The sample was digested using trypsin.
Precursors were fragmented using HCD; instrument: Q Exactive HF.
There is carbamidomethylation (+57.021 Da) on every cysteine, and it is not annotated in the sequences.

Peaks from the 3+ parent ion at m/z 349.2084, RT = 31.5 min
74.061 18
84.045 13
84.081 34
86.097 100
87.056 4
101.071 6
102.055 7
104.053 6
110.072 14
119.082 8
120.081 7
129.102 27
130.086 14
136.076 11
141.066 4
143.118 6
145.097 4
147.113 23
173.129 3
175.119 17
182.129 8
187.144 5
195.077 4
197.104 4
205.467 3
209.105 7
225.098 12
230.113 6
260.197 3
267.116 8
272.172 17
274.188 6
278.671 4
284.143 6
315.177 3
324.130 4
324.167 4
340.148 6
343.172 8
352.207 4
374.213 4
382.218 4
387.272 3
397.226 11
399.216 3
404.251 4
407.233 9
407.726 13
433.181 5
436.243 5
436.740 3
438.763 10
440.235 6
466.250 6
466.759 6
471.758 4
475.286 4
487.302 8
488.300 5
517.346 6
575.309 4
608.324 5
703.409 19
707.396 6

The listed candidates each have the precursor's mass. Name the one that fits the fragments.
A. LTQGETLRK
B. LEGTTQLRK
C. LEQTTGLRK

Selected: A, LTQGETLRK. Matched b and y ions stand at 6 for A, 3 for B and 3 for C.

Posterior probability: 0.90
Assignments:
147.11 → y1
74.06 → y1^2
517.35 → y4
703.41 → y6
352.21 → y6^2
466.76 → y8^2
129.10 → y1-H2O
130.09 → y1-NH3
407.23 → y7-H2O^2
407.73 → y7-NH3^2
187.14 → a2
84.05 → E-H2O immonium
84.08 → K-NH3 immonium
86.10 → L/I immonium
101.07 → Q immonium
102.06 → E immonium